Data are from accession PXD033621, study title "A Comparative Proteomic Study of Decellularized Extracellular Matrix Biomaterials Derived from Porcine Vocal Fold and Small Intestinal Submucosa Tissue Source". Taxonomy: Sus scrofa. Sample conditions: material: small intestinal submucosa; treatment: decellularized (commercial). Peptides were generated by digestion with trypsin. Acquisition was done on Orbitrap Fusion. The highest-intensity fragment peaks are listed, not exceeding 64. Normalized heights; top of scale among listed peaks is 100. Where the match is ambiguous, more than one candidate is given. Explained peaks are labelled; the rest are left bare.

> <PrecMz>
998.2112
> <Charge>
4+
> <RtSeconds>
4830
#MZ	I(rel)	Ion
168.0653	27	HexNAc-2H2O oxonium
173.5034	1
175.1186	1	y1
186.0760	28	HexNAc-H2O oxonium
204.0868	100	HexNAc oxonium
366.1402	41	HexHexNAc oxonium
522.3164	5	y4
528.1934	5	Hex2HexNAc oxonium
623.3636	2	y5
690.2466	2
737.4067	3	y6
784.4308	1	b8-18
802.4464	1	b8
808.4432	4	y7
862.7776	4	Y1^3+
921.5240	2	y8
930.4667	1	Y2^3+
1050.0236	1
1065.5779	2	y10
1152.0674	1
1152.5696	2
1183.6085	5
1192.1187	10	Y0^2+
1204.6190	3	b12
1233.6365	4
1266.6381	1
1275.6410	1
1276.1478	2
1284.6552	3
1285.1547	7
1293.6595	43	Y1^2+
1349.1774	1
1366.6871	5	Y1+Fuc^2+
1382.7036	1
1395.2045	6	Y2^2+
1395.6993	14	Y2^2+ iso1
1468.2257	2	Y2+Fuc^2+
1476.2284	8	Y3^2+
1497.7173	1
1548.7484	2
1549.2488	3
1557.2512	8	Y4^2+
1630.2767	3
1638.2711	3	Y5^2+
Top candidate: LGLGFNSISTVDN(HexNAc4Hex4Fuc1)GSLANTPHLR
ID confidence: 90%
Modified residues: an N-glycan of composition HexNAc4Hex4Fuc1 on N13
Calculated monoisotopic mass: 3988.8159 Da
Mass error: -0.0 ppm
Share of listed intensity explained: 89%
Precursor neutral mass: 3988.816 Da